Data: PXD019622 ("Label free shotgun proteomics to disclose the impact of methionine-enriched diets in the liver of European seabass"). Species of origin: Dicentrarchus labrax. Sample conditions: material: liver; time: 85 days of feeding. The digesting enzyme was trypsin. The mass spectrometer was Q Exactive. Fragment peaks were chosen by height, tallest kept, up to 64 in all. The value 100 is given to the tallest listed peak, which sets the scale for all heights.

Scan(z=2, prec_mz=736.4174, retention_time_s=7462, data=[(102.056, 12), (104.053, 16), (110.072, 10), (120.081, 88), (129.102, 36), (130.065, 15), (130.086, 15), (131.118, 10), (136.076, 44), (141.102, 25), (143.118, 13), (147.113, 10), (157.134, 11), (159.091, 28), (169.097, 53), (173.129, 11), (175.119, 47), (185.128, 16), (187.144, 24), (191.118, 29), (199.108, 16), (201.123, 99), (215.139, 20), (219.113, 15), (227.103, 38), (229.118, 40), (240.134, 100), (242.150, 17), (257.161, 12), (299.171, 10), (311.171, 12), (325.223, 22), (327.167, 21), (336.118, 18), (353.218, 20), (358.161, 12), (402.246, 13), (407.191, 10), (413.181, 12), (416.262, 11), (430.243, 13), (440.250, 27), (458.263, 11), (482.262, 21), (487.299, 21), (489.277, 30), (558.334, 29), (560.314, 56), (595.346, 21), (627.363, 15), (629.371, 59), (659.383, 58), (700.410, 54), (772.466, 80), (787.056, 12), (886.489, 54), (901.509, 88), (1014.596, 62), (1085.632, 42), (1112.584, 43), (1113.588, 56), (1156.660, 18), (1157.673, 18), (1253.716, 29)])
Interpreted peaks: {"175.12": "y1", "402.25": "y4", "489.28": "y5", "560.31": "y6", "659.38": "y7", "772.47": "y8", "901.51": "y9", "1014.60": "y10", "1085.63": "y11", "1156.66": "y12", "1253.72": "y13", "627.36": "y13²⁺", "219.11": "b2", "257.16": "y2-NH3", "191.12": "a2", "240.13": "internal PAA", "353.22": "internal PAAL", "482.26": "internal PAALE", "595.35": "internal PAALEL", "102.06": "imm(E)", "120.08": "imm(F)", "1157.67": "y12 iso1"}
Leading candidate: AFPAALELVASGAVR
Confidence: high, 99%
PTMs: none
Chemical formula: C67H110N18O19
Monoisotopic mass: 1470.8195 Da
Intensity explained: 45%
Cleavages seen: 11 of 14
Precursor neutral mass: 1470.820 Da
Residues the ladder does not order: A1-F2, G12-V14